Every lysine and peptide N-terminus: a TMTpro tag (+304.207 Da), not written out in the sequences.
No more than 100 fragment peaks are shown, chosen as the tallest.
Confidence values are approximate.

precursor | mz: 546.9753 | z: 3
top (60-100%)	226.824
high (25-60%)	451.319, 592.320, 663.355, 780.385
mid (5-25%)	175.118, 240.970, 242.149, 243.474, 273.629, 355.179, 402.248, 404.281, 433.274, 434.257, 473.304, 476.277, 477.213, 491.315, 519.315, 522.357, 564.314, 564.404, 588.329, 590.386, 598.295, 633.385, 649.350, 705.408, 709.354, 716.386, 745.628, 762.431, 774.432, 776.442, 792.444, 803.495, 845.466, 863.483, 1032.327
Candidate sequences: {"VSVDSALAW[+3.9949]VQR": 0.90}
Elemental formula: C66[13C]7H120N18[15N]2O22 | Theoretical neutral mass: 1637.9062 Da | Precursor error: -1.3 ppm | Backbone bonds with an ion: 10 of 11 | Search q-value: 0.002
Peak assignments:
175.118,y1
402.248,y3
404.281,b1
473.304,b2-H2O
491.315,b2
590.386,b3
592.320,y4
663.355,y5
705.408,b4
774.432,b5-H2O
776.442,y6
792.444,b5
845.466,b6-H2O
863.483,b6

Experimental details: enzyme=trypsin. Spectrometer: Orbitrap Fusion Lumos.